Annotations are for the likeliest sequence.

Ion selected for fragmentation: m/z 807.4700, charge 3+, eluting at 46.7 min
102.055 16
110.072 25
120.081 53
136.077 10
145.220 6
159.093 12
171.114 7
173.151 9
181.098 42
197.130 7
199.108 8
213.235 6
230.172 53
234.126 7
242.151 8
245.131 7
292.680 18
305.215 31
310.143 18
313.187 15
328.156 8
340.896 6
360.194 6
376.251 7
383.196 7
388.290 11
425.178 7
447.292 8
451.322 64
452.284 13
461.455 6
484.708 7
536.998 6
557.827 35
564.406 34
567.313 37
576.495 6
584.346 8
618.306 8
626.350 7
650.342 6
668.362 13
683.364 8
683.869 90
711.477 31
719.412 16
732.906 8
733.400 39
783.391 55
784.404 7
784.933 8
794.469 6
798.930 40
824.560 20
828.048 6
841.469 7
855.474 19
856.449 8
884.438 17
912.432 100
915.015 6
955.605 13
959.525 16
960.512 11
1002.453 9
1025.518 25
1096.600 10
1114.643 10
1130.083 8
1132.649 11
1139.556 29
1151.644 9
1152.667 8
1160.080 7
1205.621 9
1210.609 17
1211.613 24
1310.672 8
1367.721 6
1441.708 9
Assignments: 451.322 is y1, 564.406 is y2, 711.477 is y3, 824.560 is y4, 955.605 is y5, 452.284 is b1, 567.313 is b2, 1114.643 is b4, 557.827 is b4²⁺, 626.350 is b5²⁺, 683.869 is b6²⁺, 733.400 is b7²⁺, 798.930 is b8²⁺, 855.474 is b9²⁺, 1152.667 is y7-NH3, 110.072 is immonium H, 120.081 is immonium F, 305.215 is tag ion
Shortlist:
* (+304.21)-FDK(+304.21)DHDVMLFLK(+304.21) [0.99]
Molecular formula: C94[13C]21H181N19[15N]6O28S; Bond coverage: 10 of 11; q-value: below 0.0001; Organism: Mus musculus; Observed mass: 2419.388 Da

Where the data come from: The origin of the sample is Mus musculus. Sample details: material: medial prefrontal cortex. The protease used was trypsin. For these measurements the instrument was Orbitrap Fusion Lumos.